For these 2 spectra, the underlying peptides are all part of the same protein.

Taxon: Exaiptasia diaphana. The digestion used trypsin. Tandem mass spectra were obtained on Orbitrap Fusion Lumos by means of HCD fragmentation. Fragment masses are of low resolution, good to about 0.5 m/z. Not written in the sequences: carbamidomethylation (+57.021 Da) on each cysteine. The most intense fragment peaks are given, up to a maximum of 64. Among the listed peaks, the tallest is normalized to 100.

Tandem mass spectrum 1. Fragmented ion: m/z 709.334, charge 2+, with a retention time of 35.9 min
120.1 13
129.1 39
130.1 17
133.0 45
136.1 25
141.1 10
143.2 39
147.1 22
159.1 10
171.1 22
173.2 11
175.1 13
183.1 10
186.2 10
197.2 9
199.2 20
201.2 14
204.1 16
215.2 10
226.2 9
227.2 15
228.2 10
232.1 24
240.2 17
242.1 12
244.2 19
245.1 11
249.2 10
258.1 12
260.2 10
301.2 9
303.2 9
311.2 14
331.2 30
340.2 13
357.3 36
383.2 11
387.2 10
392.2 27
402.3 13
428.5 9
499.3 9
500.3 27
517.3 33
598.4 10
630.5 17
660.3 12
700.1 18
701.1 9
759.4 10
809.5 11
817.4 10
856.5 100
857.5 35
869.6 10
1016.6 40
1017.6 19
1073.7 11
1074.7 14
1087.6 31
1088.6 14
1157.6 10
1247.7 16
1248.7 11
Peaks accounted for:
ion	m/z
y1-H2O	129.1
a2	143.2
y1	147.1
b2	171.1
y2	260.2
a3	303.2
b3	331.2
y3	357.3
b4	402.3
y4-H2O	499.3
y4-NH3	500.3
y4	517.3
y5	630.5
y6	759.4
y7	856.5
y7 iso1	857.5
y8	1016.6
y8 iso1	1017.6
y9	1087.6
y9 iso1	1088.6
y10	1247.7
y10 iso1	1248.7
Best candidate: AVCACPEICPLK, probability 99%

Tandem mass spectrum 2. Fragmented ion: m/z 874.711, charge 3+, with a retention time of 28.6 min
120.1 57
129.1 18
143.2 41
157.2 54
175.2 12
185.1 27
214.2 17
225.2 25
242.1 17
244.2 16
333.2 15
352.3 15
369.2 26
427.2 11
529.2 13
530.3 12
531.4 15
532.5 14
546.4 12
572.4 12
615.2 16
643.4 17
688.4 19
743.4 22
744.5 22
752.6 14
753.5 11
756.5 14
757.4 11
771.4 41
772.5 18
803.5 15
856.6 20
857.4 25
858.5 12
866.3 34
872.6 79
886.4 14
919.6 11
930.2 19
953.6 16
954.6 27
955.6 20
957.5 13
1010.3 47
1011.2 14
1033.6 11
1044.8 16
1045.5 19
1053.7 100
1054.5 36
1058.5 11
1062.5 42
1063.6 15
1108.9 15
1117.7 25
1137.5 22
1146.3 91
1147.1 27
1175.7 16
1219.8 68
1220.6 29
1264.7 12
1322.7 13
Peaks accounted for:
ion	m/z
imm. F	120.1
a2	157.2
y1	175.2
b2	185.1
y3-NH3	352.3
y3	369.2
y4	529.2
b12-H2O^2	643.4
y6	771.4
y6 iso1	772.5
y15^2	872.6
y7	886.4
y16^2	930.2
y8	957.5
y17^2	1010.3
y18^2	1053.7
y9	1058.5
y19^2	1117.7
y20^2	1146.3
y21^2	1219.8
Best candidate: AIFGQSCDGRPNTCTADNQCPPR, probability 99%

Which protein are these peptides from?
Uncharacterized protein (A0A913XDA5).